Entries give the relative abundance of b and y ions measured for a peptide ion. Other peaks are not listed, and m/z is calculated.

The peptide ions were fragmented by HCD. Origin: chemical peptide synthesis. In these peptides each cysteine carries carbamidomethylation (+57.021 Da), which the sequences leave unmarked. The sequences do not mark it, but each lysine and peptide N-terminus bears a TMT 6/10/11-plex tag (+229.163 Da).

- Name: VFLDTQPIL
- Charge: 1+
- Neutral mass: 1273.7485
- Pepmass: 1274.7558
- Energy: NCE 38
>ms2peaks
245.19 ... 3 <y_2>
329.24 ... 80 <b_1>
342.24 ... 5 <y_3>
476.31 ... 68 <b_2>
589.39 ... 24 <b_3>
704.42 ... 100 <b_4>
805.47 ... 20 <b_5>
933.52 ... 14 <b_6>
1030.58 ... 2 <b_7>
$$$$

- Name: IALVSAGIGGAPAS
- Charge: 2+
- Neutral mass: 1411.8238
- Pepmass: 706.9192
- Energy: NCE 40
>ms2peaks
106.05 ... 6 <y_1>
177.09 ... 8 <y_2>
274.14 ... 93 <y_3>
343.25 ... 31 <b_1>
414.29 ... 55 <b_2>
527.38 ... 88 <b_3>
626.44 ... 76 <b_4>
713.48 ... 36 <b_5>
784.51 ... 24 <b_6>
841.53 ... 100 <b_7>
954.62 ... 8 <b_8>
1011.64 ... 10 <b_9>
1068.66 ... 15 <b_10>
$$$$

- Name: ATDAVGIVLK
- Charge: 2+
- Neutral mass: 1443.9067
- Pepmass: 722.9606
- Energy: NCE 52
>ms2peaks
301.21 ... 33 <b_1>
376.28 ... 21 <y_1>
402.26 ... 11 <b_2>
489.36 ... 9 <y_2>
517.28 ... 100 <b_3>
588.32 ... 31 <b_4>
588.43 ... 3 <y_3>
687.39 ... 11 <b_5>
744.41 ... 19 <b_6>
758.53 ... 1 <y_5>
857.49 ... 2 <b_7>
$$$$

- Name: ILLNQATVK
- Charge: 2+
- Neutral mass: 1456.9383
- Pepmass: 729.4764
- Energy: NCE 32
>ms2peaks
343.25 ... 100 <b_1>
376.28 ... 84 <y_1>
456.34 ... 93 <b_2>
475.34 ... 31 <y_2>
569.42 ... 64 <b_3>
576.39 ... 45 <y_3>
647.43 ... 45 <y_4>
683.47 ... 34 <b_4>
775.49 ... 27 <y_5>
811.52 ... 33 <b_5>
882.56 ... 28 <b_6>
889.53 ... 74 <y_6>
983.61 ... 26 <b_7>
1002.61 ... 52 <y_7>
1082.68 ... 22 <b_8>
1115.70 ... 75 <y_8>
$$$$

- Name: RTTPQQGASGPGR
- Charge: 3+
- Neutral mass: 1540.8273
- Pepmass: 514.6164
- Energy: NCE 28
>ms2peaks
175.12 ... 37 <y_1>
244.16 ... 7 <b_2++>
294.69 ... 100 <b_3++>
329.19 ... 8 <y_3>
343.21 ... 8 <b_4++>
386.21 ... 22 <y_4>
407.24 ... 38 <b_5++>
471.27 ... 45 <b_6++>
473.25 ... 41 <y_5>
477.74 ... 15 <y_10++>
499.78 ... 29 <b_7++>
535.30 ... 30 <b_8++>
544.28 ... 27 <y_6>
578.82 ... 32 <b_9++>
601.31 ... 88 <y_7>
607.33 ... 68 <b_10++>
684.37 ... 44 <b_12++>
729.36 ... 41 <y_8>
813.48 ... 8 <b_5>
857.42 ... 9 <y_9>
1055.52 ... 10 <y_11>
$$$$

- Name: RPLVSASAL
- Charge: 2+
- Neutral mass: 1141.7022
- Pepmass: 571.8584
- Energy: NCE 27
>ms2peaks
132.10 ... 8 <y_1>
203.14 ... 14 <y_2>
290.17 ... 5 <y_3>
348.24 ... 5 <b_4++>
361.21 ... 1 <y_4>
386.27 ... 6 <b_1>
391.76 ... 3 <b_5++>
427.28 ... 3 <b_6++>
470.79 ... 41 <b_7++>
506.31 ... 100 <b_8++>
695.48 ... 2 <b_4>
757.45 ... 2 <y_8>
853.55 ... 4 <b_6>
940.58 ... 4 <b_7>
1011.61 ... 3 <b_8>
$$$$

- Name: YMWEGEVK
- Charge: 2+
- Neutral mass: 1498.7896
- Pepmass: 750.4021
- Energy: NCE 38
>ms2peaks
376.28 ... 64 <y_1>
393.23 ... 100 <b_1>
475.34 ... 36 <y_2>
524.27 ... 65 <b_2>
604.39 ... 9 <y_3>
661.41 ... 43 <y_4>
710.35 ... 21 <b_3>
790.45 ... 19 <y_5>
839.40 ... 22 <b_4>
896.42 ... 11 <b_5>
976.53 ... 15 <y_6>
1025.46 ... 21 <b_6>
1107.57 ... 12 <y_7>
1124.53 ... 5 <b_7>
$$$$

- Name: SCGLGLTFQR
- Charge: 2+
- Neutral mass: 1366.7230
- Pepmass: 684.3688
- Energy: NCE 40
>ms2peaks
175.12 ... 100 <y_1>
303.18 ... 15 <y_2>
317.20 ... 37 <b_1>
450.25 ... 13 <y_3>
477.23 ... 16 <b_2>
534.25 ... 47 <b_3>
551.29 ... 10 <y_4>
647.34 ... 36 <b_4>
704.36 ... 87 <b_5>
817.44 ... 33 <b_6>
834.48 ... 7 <y_7>
891.50 ... 15 <y_8>
918.49 ... 25 <b_7>
1051.54 ... 12 <y_9>
1065.56 ... 4 <b_8>
1193.62 ... 8 <b_9>
$$$$